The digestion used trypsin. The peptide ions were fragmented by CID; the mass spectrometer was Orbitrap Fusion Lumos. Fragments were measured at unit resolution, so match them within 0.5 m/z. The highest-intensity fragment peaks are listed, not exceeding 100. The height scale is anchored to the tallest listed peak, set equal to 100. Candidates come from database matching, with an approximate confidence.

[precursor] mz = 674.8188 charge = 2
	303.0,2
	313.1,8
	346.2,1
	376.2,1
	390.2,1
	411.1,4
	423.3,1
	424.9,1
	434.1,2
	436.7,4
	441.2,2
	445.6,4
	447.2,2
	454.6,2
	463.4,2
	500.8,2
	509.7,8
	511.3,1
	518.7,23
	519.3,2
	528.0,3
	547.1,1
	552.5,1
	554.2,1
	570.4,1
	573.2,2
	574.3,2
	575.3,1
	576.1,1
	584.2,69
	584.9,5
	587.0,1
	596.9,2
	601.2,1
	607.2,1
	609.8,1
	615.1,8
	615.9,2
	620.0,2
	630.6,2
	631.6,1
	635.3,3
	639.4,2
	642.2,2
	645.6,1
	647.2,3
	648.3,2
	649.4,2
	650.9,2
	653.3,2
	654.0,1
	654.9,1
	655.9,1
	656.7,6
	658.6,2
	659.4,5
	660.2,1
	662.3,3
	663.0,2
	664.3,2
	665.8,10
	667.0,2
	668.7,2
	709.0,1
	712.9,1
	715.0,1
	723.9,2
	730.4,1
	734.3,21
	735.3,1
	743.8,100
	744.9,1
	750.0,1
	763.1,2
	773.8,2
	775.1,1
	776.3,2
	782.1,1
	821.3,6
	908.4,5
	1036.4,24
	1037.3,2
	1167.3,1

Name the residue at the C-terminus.
Y, tyrosine.

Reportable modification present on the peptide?
Yes, report a TMT 6/10/11-plex tag on the N-terminus.

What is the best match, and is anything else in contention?
[TMT6plex]-EEFVSSQMY (confident)

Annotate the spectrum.
313.1 y2 | 441.2 y3 | 528.0 y4 | 615.1 y5 | 615.9 y5 M+1 | 635.3 b3 | 665.8 precursor-H2O(2+) | 734.3 b4 | 735.3 b4 M+1 | 821.3 b5 | 908.4 b6 | 1036.4 b7 | 1037.3 b7 M+1

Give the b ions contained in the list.
b3, b4, b5, b6 and b7.